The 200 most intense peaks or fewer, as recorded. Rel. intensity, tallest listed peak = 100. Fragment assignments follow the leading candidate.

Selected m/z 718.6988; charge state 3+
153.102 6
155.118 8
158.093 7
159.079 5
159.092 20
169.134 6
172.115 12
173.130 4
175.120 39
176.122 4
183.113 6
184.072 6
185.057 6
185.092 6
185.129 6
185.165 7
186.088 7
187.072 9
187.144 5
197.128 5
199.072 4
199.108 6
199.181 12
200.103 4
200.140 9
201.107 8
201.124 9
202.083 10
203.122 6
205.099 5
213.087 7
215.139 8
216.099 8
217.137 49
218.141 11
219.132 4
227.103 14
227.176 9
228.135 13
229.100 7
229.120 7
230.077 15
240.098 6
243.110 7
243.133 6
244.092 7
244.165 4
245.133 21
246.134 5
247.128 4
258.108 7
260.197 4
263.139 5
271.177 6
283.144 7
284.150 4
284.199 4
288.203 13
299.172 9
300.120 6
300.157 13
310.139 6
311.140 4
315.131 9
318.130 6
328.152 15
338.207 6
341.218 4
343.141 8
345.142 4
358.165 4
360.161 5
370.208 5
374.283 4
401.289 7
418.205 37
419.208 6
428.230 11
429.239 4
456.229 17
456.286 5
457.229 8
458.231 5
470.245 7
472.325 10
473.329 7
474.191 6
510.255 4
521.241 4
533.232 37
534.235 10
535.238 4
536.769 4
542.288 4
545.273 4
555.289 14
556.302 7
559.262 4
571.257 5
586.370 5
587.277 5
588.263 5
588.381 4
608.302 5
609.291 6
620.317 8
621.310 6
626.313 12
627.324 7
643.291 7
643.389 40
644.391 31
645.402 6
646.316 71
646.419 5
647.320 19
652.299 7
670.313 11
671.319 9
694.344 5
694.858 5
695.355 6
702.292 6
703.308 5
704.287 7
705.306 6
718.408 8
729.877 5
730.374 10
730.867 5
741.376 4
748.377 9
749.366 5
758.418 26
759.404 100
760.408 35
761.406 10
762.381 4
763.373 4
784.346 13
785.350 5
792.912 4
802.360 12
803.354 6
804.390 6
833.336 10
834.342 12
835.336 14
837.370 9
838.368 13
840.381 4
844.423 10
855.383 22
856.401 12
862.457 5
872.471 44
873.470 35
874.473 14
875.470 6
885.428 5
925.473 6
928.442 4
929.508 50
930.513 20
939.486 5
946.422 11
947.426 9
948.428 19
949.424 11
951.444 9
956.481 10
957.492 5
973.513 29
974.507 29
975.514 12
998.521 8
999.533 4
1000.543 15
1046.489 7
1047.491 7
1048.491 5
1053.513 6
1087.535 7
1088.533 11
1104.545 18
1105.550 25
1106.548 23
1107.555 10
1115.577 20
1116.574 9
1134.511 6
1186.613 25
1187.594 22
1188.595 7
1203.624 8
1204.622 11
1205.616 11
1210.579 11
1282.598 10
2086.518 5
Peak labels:
ion	m/z
y1	175.120
y3	418.205
y4	533.232
y5	646.316
y6	759.404
y7	872.471
y8	929.508
y9	1000.543
y10	1115.577
y11	1186.613
b2	230.077
b6	670.313
b7	784.346
b8	855.383
b13	1282.598
y1-NH3	158.093
y7-NH3²⁺	428.230
b6-H2O	652.299
b8-H2O	837.370
b8-NH3	838.368
b9-NH3	951.444
a2	202.083
int(DAG)	244.092
int(ADA)	258.108
int(GII)	284.199
int(LNA)	299.172
int(IAD)	300.157
int(PET-H2O)	310.139
int(ADAG)	315.131
int(PET)	328.152
int(NAIA)	370.208
int(PETLNA)	626.313
y1+i	176.122
y3+i	419.208
y4+i	534.235
y4+2i	535.238
y5+i	647.320
b6+i	671.319
y6+i	760.408
y6+2i	761.406
b7+i	785.350
y7+i	873.470
y7+2i	874.473
y7+3i	875.470
y8+i	930.513
y10+i	1116.574
Putative peptide: NDPETLNAIADAGIILDNER
Assignment confidence: 0.99
Elemental formula: C90H148N26O35
Mass error: +6.7 ppm
Cleavages seen: 14 of 19
Measured neutral mass: 2153.075 Da
Order not fixed by the main ion series: N1-D2, P3-L6, N18-E19

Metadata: The sample was digested using trypsin. The technique used to fragment the peptides was HCD.